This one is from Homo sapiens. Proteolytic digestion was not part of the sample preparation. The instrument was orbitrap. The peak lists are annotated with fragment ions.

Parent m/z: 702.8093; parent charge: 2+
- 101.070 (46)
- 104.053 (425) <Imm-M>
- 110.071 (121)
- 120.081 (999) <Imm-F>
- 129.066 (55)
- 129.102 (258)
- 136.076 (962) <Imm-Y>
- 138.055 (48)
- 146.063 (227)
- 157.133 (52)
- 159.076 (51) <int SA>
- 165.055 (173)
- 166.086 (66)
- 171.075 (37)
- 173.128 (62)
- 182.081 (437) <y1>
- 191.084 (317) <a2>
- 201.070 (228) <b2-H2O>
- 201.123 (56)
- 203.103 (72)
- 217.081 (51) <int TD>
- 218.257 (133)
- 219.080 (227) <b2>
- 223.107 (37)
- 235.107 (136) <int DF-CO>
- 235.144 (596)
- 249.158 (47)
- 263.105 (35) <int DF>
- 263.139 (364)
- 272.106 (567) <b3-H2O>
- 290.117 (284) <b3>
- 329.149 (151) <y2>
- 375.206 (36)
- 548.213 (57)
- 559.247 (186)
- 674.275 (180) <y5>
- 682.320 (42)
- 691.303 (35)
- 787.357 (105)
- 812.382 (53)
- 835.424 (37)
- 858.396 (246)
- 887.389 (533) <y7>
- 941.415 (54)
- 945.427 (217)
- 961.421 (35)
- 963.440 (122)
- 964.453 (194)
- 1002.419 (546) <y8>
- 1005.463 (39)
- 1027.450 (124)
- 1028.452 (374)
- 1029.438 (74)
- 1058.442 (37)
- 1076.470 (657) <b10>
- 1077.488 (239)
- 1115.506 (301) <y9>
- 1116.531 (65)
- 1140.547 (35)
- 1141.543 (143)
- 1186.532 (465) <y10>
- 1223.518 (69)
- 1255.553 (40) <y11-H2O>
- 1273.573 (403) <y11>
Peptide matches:
1. MSALDGRETDFY, 99%
Calculated monoisotopic mass: 1403.6027 Da; Precursor error: +0.9 ppm; Share of listed intensity explained: 61%; Bonds covered: 8 of 11; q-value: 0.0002; Order not fixed by the main ion series: G6-R7, E8-D10